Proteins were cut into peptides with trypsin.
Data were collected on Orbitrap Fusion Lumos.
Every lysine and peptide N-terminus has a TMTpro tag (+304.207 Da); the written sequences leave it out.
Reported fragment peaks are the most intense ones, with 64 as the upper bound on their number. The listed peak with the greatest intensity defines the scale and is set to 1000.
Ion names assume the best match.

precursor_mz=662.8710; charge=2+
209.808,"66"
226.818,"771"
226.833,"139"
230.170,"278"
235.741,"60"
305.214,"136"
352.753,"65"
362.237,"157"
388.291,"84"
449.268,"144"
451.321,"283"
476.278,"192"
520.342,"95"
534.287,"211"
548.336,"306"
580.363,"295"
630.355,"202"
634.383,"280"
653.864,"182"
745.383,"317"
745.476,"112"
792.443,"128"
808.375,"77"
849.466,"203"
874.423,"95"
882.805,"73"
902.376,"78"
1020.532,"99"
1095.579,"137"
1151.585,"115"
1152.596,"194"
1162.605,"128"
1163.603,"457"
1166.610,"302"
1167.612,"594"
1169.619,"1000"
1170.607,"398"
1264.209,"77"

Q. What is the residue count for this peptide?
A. Number of residues: 7.

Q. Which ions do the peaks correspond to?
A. y1 +K (451.321) | y2 +E (580.363) | y4 +PD (792.443) | y5 +G (849.466) | b1 +G (362.237) | b2 +N (476.278) | b4 +GP (630.355) | b5 +D (745.383) | b6 +E (874.423) | p-H2O 2+ (653.864) | whole tag (305.214)

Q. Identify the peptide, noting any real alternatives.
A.
#1 GNGPDEK, 99%

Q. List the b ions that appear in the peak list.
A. b1, b2, b4, b5 and b6.

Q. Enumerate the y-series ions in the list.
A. y1, y2, y4 and y5.

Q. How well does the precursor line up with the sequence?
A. Error -0.4 ppm vs. calculated m/z 662.8713.

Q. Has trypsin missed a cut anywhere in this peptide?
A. None present.